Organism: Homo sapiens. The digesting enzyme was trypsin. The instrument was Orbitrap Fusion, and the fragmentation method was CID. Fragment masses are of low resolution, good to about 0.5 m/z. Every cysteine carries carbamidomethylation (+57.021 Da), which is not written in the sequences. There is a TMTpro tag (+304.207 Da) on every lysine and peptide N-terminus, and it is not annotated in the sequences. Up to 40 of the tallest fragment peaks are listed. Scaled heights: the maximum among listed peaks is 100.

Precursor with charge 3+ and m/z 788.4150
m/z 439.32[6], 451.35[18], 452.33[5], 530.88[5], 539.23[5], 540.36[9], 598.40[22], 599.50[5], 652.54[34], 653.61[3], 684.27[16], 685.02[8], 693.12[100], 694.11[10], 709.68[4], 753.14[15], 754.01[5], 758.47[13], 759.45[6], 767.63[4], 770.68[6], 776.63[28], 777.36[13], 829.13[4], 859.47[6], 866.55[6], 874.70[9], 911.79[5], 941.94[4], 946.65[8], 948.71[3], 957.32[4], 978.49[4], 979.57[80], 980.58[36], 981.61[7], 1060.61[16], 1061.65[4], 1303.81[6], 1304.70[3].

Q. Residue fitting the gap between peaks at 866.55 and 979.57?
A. Gap: 113.02 | Match: leucine or isoleucine (L/I) | Residue mass: 113.08

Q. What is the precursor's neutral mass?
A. 2362.223 Da, obtained as 3 × (m/z − 1.00728).

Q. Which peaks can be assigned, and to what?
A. 451.35 (y1 +K), 598.40 (y2 +F), 758.47 (y3 +C), 859.47 (y4 +T), 946.65 (y5 +S), 1060.61 (y6 +N), 530.88 (y6++), 693.12 (y9++ +PNI), 948.71 (y14++), 866.55 (b5), 979.57 (b6 +I), 1303.81 (b9 +PNI), 652.54 (b9++), 753.14 (b11++ +NS), 874.70 (b13-H2O++), 452.33 (y1 M+1), 599.50 (y2 M+1), 759.45 (y3 M+1), 980.58 (b6 M+1), 1061.65 (y6 M+1), 1304.70 (b9 M+1)

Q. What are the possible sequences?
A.
  YAPDDIPNINSTCFK 99%

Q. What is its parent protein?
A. Afadin (AFDN, P55196), residues 858 to 872.